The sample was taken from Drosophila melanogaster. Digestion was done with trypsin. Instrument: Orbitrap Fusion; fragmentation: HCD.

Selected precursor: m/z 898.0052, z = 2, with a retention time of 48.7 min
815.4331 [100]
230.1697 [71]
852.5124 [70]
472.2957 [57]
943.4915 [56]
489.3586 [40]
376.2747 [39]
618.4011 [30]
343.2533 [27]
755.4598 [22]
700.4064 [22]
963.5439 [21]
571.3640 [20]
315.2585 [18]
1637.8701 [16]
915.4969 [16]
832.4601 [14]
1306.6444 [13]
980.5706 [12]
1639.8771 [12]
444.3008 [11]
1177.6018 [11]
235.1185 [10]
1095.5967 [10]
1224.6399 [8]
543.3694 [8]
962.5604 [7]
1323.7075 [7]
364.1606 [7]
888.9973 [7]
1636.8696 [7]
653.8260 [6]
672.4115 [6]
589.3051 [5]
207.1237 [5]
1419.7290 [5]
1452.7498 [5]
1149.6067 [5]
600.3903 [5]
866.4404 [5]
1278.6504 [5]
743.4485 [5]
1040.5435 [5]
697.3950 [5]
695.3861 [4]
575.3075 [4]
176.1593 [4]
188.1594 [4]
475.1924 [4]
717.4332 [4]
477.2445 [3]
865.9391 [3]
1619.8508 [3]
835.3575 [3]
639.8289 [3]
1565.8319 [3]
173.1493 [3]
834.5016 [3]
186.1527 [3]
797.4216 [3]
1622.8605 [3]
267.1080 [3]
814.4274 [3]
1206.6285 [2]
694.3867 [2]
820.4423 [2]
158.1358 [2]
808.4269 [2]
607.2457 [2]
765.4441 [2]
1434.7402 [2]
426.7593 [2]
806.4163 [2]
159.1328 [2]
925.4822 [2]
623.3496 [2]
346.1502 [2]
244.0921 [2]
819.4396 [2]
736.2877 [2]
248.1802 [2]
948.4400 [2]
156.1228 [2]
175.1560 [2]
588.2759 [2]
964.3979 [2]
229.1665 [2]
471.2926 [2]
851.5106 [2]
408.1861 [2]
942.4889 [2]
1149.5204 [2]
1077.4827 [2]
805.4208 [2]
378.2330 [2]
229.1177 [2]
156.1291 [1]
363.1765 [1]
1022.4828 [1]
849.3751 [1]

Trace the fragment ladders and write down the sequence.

A neutral mass of 1793.996 Da follows from the precursor at m/z 898.0052 with charge 2+.

y ladder, starting at 19.018 for water plus a proton, read from the C-terminus:
y1 376.2747: +357.2569 = K(+229.16)
y2 489.3586: +113.0839 = L/I
y3 618.4011: +129.0425 = E
y4 755.4598: +137.0587 = H
y5 852.5124: +97.0526 = P
y6 980.5706: +128.0582 = Q
y7 1095.5967: +115.0261 = D
y8 1224.6399: +129.0432 = E
y9 1323.7075: +99.0676 = V
y10 1452.7498: +129.0423 = E
Step from the final y ion to the whole peptide (MH+): 342.25 = L/I with the terminal +229.16

b series | from N-terminus | start H+ (1.007):
b1 343.2533: +342.2460 = L/I with the terminal +229.16
b2 472.2957: +129.0424 = E
b3 571.3640: +99.0683 = V
b4 700.4064: +129.0424 = E
b5 815.4331: +115.0267 = D
b6 943.4915: +128.0584 = Q
b7 1040.5435: +97.0520 = P
b8 1177.6018: +137.0583 = H
b9 1306.6444: +129.0426 = E
b10 1419.7290: +113.0846 = L/I
Taking water and the last b ion from MH+ leaves 357.26 = K(+229.16)

Spectrum assigned to (tmt)-LEVEDQPHELK(tmt) (calc. 1793.993 Da). Telling L from I takes more than these masses.

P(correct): 0.99
Labelled peaks: 207.1237 -> internal-PH-CO | 229.1177 -> internal-EV | 230.1697 -> whole tag | 235.1185 -> internal-PH | 244.0921 -> internal-DQ | 267.1080 -> internal-HE | 315.2585 -> a1 | 343.2533 -> b1 | 346.1502 -> internal-PHE-H2O | 363.1765 -> internal-QPH | 364.1606 -> internal-PHE | 376.2747 -> y1 | 426.7593 -> y5²⁺ | 444.3008 -> a2 | 472.2957 -> b2 | 477.2445 -> internal-PHEL | 489.3586 -> y2 | 543.3694 -> a3 | 571.3640 -> b3 | 589.3051 -> b8²⁺ | 600.3903 -> y3-H2O | 618.4011 -> y3 | 653.8260 -> b9²⁺ | 672.4115 -> a4 | 700.4064 -> b4 | 755.4598 -> y4 | 797.4216 -> b5-H2O | 815.4331 -> b5 | 834.5016 -> y5-H2O | 852.5124 -> y5 | 888.9973 -> precursor-H2O²⁺ | 915.4969 -> a6 | 925.4822 -> b6-H2O | 943.4915 -> b6 | 962.5604 -> y6-H2O | 963.5439 -> y6-NH3 | 980.5706 -> y6 | 1040.5435 -> b7 | 1095.5967 -> y7 | 1149.6067 -> a8 | 1177.6018 -> b8 | 1206.6285 -> y8-H2O | 1224.6399 -> y8 | 1278.6504 -> a9 | 1306.6444 -> b9 | 1323.7075 -> y9 | 1419.7290 -> b10 | 1434.7402 -> y10-H2O | 1452.7498 -> y10